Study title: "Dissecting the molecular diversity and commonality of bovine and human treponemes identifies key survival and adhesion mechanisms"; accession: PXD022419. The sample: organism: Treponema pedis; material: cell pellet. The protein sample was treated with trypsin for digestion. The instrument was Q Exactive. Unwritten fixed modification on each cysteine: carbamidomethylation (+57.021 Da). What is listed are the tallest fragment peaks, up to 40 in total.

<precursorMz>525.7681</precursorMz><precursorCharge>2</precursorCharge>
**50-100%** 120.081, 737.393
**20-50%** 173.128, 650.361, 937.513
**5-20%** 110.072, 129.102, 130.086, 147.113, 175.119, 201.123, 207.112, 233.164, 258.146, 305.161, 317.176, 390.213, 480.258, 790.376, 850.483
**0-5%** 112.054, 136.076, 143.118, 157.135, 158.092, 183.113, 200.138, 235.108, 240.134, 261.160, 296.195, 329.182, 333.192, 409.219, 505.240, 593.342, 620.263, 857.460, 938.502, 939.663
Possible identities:
- LFAVDDGWK | 99%
Modifications: none; Theoretical neutral mass: 1049.5182 Da; Cleavages seen: 6 of 8; Protein: SirA-like domain-containing protein (TPE_0930, S6A3C0); Neutral mass: 1049.522 Da
Matched peaks:
120.081 → F immonium
129.102 → y1-H2O
130.086 → y1-NH3
147.113 → y1
233.164 → a2
261.160 → b2
333.192 → y2
390.213 → y3
505.240 → y4
620.263 → y5
790.376 → y7
Looks chimeric with: LSISGIASFR/2 at m/z 525.80, with y1 175.119, b2 201.123, y3 409.219, y4 480.258, y5 593.342, y6 650.361, y7 737.393, y8 850.483, y9 937.513